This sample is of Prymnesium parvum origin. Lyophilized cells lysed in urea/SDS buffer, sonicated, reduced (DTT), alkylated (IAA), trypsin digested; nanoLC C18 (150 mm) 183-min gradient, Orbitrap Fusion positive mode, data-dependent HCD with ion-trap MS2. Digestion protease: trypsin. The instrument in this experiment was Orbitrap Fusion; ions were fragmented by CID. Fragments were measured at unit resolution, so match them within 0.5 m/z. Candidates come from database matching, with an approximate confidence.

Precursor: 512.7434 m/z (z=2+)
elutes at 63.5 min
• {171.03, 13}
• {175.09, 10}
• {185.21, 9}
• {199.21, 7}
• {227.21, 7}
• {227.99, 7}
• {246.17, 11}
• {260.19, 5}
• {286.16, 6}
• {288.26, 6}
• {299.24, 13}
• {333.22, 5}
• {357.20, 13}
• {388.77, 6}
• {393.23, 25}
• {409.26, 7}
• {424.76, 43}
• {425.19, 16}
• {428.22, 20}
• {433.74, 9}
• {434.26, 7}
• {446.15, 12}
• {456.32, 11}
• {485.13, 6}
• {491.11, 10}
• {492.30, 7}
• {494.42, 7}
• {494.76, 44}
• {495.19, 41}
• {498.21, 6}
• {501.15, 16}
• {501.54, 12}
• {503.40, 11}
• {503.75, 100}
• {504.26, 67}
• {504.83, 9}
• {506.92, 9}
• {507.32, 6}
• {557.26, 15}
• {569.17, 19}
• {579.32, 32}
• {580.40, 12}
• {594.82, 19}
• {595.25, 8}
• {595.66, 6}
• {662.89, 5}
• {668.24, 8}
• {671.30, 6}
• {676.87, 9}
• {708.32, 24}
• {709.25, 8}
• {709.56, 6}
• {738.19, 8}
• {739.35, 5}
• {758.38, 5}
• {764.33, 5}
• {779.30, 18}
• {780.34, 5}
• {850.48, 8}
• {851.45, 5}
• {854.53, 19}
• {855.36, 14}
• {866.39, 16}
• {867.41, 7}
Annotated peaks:
- 175.09: y1 +R
- 393.23: y3 +FA
- 579.32: y4 +W
- 708.32: y5 +E
- 866.39: y7 +SA
- 433.74: y7^2+
- 446.15: b5
- 850.48: b8 +WFA
- 424.76: y7-H2O^2+
- 428.22: b5-H2O
- 246.17: y2 or b3
- 779.30: b7 or y6
- 503.75: precursor-H2O^2+
- 580.40: y4 isotope
- 709.25: y5 isotope
- 851.45: b8 isotope
- 867.41: y7 isotope
First choice: ASSAEWFAR
Confidence in the match: 99%
Formula: C46H65N13O14 | Calculated monoisotopic mass: 1023.4774 Da | Error: -5.0 ppm | Intensity explained: 39% | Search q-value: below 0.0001 | Taxon: Prymnesium parvum